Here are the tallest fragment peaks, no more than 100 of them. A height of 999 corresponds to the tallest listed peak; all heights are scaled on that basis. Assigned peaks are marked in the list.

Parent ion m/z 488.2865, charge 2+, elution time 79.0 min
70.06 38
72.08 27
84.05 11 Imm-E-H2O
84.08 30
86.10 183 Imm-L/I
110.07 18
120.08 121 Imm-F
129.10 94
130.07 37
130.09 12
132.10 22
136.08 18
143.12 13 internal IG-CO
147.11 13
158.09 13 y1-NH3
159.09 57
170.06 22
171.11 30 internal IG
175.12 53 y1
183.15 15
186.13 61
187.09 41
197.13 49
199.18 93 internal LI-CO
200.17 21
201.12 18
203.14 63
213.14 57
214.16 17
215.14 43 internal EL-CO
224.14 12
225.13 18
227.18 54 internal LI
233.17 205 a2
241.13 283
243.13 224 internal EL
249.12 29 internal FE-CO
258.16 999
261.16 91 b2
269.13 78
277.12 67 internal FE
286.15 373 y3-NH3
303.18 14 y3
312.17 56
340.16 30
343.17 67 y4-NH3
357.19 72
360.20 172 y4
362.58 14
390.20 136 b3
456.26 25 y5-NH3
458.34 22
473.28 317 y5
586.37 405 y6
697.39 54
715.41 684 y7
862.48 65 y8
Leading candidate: IFELIGGAR, 99%
Modified residues: none | Elemental formula: C45H74N12O12 | Calculated monoisotopic mass: 974.5549 Da | Matched intensity: 60% | Bonds covered: 7 of 8 | Protein: Thrombospondin-1 (Thbs1, P35441) | Observed mass: 974.558 Da | Order not shown by the fragments: G7-A8

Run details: Origin (species): Mus musculus. Recorded for this sample: strain: CBB6F1; material: mandible (dentary); genotype: wild type; treatment: post-mortem at 21 °C; time: 24 h post-mortem. Protein digestion was performed with trypsin. The peptides were measured on Q Exactive.